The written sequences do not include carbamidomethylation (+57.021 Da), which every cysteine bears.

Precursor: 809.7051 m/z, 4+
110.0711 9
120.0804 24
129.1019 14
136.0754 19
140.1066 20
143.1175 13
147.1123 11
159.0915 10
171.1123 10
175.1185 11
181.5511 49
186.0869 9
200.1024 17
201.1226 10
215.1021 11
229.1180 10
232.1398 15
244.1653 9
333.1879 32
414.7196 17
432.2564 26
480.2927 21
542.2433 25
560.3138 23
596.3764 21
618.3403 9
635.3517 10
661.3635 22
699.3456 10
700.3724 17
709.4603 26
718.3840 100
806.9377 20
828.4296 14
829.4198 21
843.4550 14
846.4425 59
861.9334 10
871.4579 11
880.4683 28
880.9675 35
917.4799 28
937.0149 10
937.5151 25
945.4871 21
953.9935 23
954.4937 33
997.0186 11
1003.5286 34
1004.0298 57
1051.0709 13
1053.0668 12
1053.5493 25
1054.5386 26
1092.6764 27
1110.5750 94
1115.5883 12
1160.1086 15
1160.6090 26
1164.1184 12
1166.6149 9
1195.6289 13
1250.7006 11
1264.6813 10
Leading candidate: IK[+56.0262]QGLLPSLEDLLFYTIAEGQEKIPVHK (prob. 35%)
Precursor neutral mass: 3234.791 Da
Fragment matches: 110.0711 immonium H, 120.0804 immonium F, 129.1019 y1-H2O, 136.0754 immonium Y, 147.1123 y1, 232.1398 y4-NH3 2+, 480.2927 y4, 542.2433 PSLED internal, 596.3764 b5, 618.3403 y11 2+, 709.4603 b6, 806.9377 y14 2+, 880.4683 y15 2+, 880.9675 y15 2+ M+1, 937.0149 y16 2+, 937.5151 y25 3+, 1051.0709 y18 2+, 1115.5883 y19 2+, 1250.7006 b11

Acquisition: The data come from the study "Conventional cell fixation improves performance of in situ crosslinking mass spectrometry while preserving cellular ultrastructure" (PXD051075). The study's record names Escherichia coli and Homo sapiens. Conditions of this sample: strain: A549; material: cells; treatment: no fixation; dose: 1 mM labeling reagent; time: 30 min labeling; medium: Ham's F-12K with 10% FBS. Proteolysis: trypsin. MS2 spectra: HCD, acquired on Orbitrap Eclipse.